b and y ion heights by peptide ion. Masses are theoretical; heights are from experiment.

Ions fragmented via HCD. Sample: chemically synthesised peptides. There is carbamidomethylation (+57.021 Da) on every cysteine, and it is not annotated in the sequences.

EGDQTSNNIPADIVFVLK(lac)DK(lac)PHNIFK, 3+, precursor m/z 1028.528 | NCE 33
    Mz 755.420 Int 999 "y6"
    Mz 1383.763 Int 794 "y10"
    Mz 1270.679 Int 730 "y9"
    Mz 1070.563 Int 581 "y8"
    Mz 1629.900 Int 498 "y12"
    Mz 955.536 Int 480 "y7"
    Mz 1482.832 Int 427 "y11"
    Mz 959.406 Int 424 "b9"
    Mz 147.113 Int 402 "y1"
    Mz 294.181 Int 362 "y2"
    Mz 1063.088 Int 352 "y17^2"
    Mz 692.385 Int 271 "y10^2"
    Mz 1728.968 Int 185 "y13"
    Mz 521.308 Int 172 "y4"
    Mz 1395.701 Int 150 "b24^2"
    Mz 658.367 Int 146 "y5"
    Mz 1242.523 Int 136 "b12"
    Mz 430.157 Int 115 "b4"
    Mz 407.265 Int 114 "y3"
    Mz 1355.607 Int 103 "b13"
    Mz 846.322 Int 88 "b8"
    Mz 478.272 Int 77 "y7^2"
    Mz 635.843 Int 72 "y9^2"
    Mz 187.071 Int 61 "b2"
    Mz 531.205 Int 61 "b5"
    Mz 302.098 Int 49 "b3"

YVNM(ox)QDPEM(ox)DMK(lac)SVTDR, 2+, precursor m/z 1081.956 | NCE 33
    Mz 1396.608 Int 999 "y11"
    Mz 175.119 Int 705 "y1"
    Mz 577.294 Int 449 "y5"
    Mz 391.194 Int 408 "y3"
    Mz 263.139 Int 289 "b2"
    Mz 377.182 Int 270 "b3"
    Mz 1170.513 Int 157 "y9"
    Mz 290.146 Int 136 "y2"
    Mz 1511.635 Int 124 "y12"
    Mz 777.410 Int 114 "y6"

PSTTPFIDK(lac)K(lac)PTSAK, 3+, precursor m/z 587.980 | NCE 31
    Mz 503.282 Int 999 "y5"
    Mz 147.113 Int 534 "y1"
    Mz 1018.542 Int 334 "y8"
    Mz 387.187 Int 317 "b4"
    Mz 286.140 Int 309 "b3"
    Mz 703.398 Int 295 "y6"
    Mz 631.309 Int 254 "b6"
    Mz 903.515 Int 151 "y7"
    Mz 218.150 Int 135 "y2"
    Mz 185.092 Int 116 "b2"
    Mz 630.330 Int 103 "b10^2"
    Mz 484.240 Int 87 "b5"
    Mz 452.261 Int 87 "y7^2"
    Mz 406.230 Int 78 "y4"
    Mz 252.145 Int 77 "y5^2"
    Mz 352.203 Int 61 "y6^2"
    Mz 530.271 Int 48 "b9^2"
    Mz 744.393 Int 47 "b7"
    Mz 509.774 Int 45 "y8^2"
    Mz 1059.536 Int 28 "b9"
    Mz 859.420 Int 27 "b8"
    Mz 738.901 Int 26 "y12^2"
    Mz 1131.626 Int 19 "y9"
    Mz 1259.652 Int 18 "b10"
    Mz 566.316 Int 10 "y9^2"

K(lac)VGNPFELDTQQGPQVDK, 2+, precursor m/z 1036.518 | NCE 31
    Mz 300.192 Int 999 "b2"
    Mz 471.256 Int 882 "b4"
    Mz 643.341 Int 802 "y6"
    Mz 1601.781 Int 752 "y14"
    Mz 1115.533 Int 446 "y10"
    Mz 262.140 Int 418 "y2"
    Mz 856.418 Int 409 "b15^2"
    Mz 1228.617 Int 378 "y11"
    Mz 1000.506 Int 365 "y9"
    Mz 357.213 Int 316 "b3"
    Mz 801.394 Int 289 "y14^2"
    Mz 147.113 Int 286 "y1"
    Mz 586.320 Int 285 "y5"
    Mz 361.208 Int 238 "y3"
    Mz 1357.659 Int 211 "y12"
    Mz 792.389 Int 199 "b14^2"
    Mz 771.400 Int 172 "y7"
    Mz 899.458 Int 117 "y8"
    Mz 844.420 Int 110 "b7"
    Mz 957.504 Int 104 "b8"
    Mz 1504.728 Int 79 "y13"
    Mz 1772.845 Int 73 "y16"
    Mz 715.377 Int 61 "b6"
    Mz 1072.531 Int 50 "b9"
    Mz 1486.717 Int 47 "b13"
    Mz 905.952 Int 42 "b16^2"
    Mz 1583.770 Int 35 "b14"
    Mz 1173.579 Int 34 "b10"
    Mz 715.352 Int 30 "b12^2"
    Mz 858.415 Int 22 "y15^2"
    Mz 743.862 Int 14 "b13^2"
    Mz 489.267 Int 13 "y4"
    Mz 614.812 Int 7 "y11^2"
    Mz 1429.696 Int 5 "b12"

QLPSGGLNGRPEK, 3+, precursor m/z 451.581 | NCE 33
    Mz 1014.533 Int 999 "y10"
    Mz 556.296 Int 875 "y11^2"
    Mz 147.113 Int 775 "y1"
    Mz 700.374 Int 730 "y6"
    Mz 507.770 Int 729 "y10^2"
    Mz 927.501 Int 631 "y9"
    Mz 586.331 Int 390 "y5"
    Mz 464.254 Int 342 "y9^2"
    Mz 242.150 Int 207 "b2"
    Mz 870.479 Int 205 "y8"
    Mz 373.208 Int 162 "y3"
    Mz 813.458 Int 132 "y7"
    Mz 435.743 Int 129 "y8^2"
    Mz 407.233 Int 94 "y7^2"
    Mz 187.108 Int 59 "y3^2"
    Mz 350.690 Int 52 "y6^2"
    Mz 276.155 Int 45 "y2"
    Mz 529.309 Int 39 "y4"
    Mz 612.838 Int 29 "y12^2"

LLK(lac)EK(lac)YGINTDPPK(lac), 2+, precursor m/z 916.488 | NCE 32
    Mz 413.239 Int 999 "y3"
    Mz 316.187 Int 389 "y2"
    Mz 556.334 Int 100 "b4"
    Mz 756.450 Int 68 "b5"
    Mz 976.535 Int 47 "b7"
    Mz 427.292 Int 40 "b3"
    Mz 743.357 Int 34 "y6"
    Mz 919.513 Int 32 "b6"
    Mz 219.134 Int 31 "y1"
    Mz 528.266 Int 28 "y4"
    Mz 1089.619 Int 17 "b8"
    Mz 227.175 Int 15 "b2"
    Mz 1203.662 Int 11 "b9"
    Mz 703.346 Int 7 "y11^2"
    Mz 807.425 Int 5 "b13^2"
    Mz 629.314 Int 5 "y5"
    Mz 1419.737 Int 4 "b11"
    Mz 803.404 Int 3 "y12^2"
    Mz 856.441 Int 2 "y7"

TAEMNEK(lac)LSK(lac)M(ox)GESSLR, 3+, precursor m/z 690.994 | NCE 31
    Mz 175.119 Int 999 "y1"
    Mz 648.331 Int 389 "y6"
    Mz 795.367 Int 388 "y7"
    Mz 173.092 Int 362 "b2"
    Mz 288.203 Int 200 "y2"
    Mz 462.267 Int 195 "y4"
    Mz 712.326 Int 116 "b11^2"
    Mz 1082.515 Int 116 "y9"
    Mz 876.377 Int 104 "b7"
    Mz 1076.493 Int 95 "b9"
    Mz 541.761 Int 89 "y9^2"
    Mz 740.837 Int 89 "b12^2"
    Mz 989.461 Int 87 "b8"
    Mz 498.245 Int 58 "y8^2"
    Mz 995.483 Int 47 "y8"
    Mz 398.187 Int 45 "y7^2"
    Mz 296.158 Int 34 "y5^2"
    Mz 892.390 Int 32 "b15^2"
    Mz 547.218 Int 17 "b5"
    Mz 805.358 Int 11 "b13^2"
    Mz 1423.644 Int 9 "b11"

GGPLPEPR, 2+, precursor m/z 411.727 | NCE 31
    Mz 498.267 Int 999 "y4"
    Mz 212.103 Int 470 "b3"
    Mz 272.172 Int 328 "y2"
    Mz 175.119 Int 104 "y1"
    Mz 611.351 Int 60 "y5"
    Mz 249.637 Int 60 "y4^2"
    Mz 354.706 Int 38 "y6^2"
    Mz 325.187 Int 38 "b4"
    Mz 115.050 Int 29 "b2"
    Mz 708.404 Int 26 "y6"
    Mz 401.214 Int 16 "y3"
    Mz 306.179 Int 6 "y5^2"
    Mz 422.240 Int 3 "b5"

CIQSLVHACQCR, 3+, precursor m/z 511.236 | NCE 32
    Mz 416.171 Int 999 "y6^2"
    Mz 831.335 Int 844 "y6"
    Mz 175.119 Int 753 "y1"
    Mz 623.239 Int 721 "y4"
    Mz 629.793 Int 660 "y10^2"
    Mz 565.763 Int 602 "y9^2"
    Mz 274.122 Int 567 "b2"
    Mz 465.705 Int 375 "y7^2"
    Mz 522.247 Int 330 "y8^2"
    Mz 930.403 Int 239 "y7"
    Mz 402.181 Int 195 "b3"
    Mz 679.294 Int 185 "b11^2"
    Mz 686.335 Int 183 "y11^2"
    Mz 168.078 Int 167 "y2^2"
    Mz 463.208 Int 147 "y3"
    Mz 347.642 Int 70 "y5^2"
    Mz 1043.487 Int 67 "y8"
    Mz 455.234 Int 63 "b8^2"
    Mz 535.250 Int 43 "b9^2"
    Mz 335.150 Int 38 "y2"
    Mz 602.297 Int 32 "b5"
    Mz 701.365 Int 31 "b6"
    Mz 419.716 Int 22 "b7^2"
    Mz 232.108 Int 21 "y3^2"
    Mz 1130.519 Int 18 "y9"